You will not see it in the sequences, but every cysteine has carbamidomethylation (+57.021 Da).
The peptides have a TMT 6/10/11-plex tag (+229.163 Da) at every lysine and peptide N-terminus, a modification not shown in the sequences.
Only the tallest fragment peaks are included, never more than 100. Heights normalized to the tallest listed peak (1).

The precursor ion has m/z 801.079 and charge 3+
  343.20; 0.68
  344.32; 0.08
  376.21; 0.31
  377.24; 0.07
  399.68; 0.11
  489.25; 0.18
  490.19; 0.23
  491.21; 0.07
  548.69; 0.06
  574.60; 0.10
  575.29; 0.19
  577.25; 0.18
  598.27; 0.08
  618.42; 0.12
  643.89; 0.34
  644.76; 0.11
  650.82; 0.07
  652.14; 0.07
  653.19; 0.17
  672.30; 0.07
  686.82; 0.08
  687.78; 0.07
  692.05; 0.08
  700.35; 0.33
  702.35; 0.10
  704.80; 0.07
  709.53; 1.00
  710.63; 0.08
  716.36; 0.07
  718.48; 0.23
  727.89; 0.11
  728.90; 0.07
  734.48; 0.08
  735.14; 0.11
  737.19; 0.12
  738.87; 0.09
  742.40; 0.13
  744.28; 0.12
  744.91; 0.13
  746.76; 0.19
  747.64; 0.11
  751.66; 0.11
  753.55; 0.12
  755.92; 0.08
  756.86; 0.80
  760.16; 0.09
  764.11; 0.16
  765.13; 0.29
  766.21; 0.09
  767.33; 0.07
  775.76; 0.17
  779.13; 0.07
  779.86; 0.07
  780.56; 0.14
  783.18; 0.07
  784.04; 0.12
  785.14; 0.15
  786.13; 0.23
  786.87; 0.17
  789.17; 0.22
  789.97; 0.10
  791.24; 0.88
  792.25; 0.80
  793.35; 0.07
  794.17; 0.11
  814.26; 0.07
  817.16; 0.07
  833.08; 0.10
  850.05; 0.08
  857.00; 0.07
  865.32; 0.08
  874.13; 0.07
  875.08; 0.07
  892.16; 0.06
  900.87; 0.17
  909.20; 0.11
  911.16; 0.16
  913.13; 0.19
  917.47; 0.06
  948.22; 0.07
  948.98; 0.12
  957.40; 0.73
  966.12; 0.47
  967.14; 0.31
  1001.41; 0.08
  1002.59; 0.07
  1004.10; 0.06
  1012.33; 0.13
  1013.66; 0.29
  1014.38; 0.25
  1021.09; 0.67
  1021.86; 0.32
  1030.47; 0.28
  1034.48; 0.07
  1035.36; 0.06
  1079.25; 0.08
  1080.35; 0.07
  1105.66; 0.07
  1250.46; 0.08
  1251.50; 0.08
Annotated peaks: 343.20 (y3) | 490.19 (y4) | 491.21 (y4 13C) | 577.25 (y5) | 709.53 (b10-H2O++) | 718.48 (b10++) | 737.19 (y6) | 746.76 (b11++) | 791.24 (b4) | 794.17 (y7) | 833.08 (b13++) | 909.20 (y8) | 913.13 (b14++) | 966.12 (y9) | 967.14 (y9 13C) | 1001.41 (b6) | 1021.09 (b16-H2O++)
Best candidate: YWLVPIFSSLGDGCSFPAR, probability 99%
Modifications: only the fixed ones | Elemental formula: C110[13C]4H166N25[15N]O29S | Bond coverage: 9 of 18 | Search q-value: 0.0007 | Residues whose order the peaks leave open: Y1-V4, P5-I6, F7-L10, P17-R19

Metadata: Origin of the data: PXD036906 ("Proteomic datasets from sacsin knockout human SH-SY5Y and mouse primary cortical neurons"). Material from Mus musculus was analysed. Digested with trypsin. The spectra were recorded with CID fragmentation. Fragment tolerance: 0.5 m/z.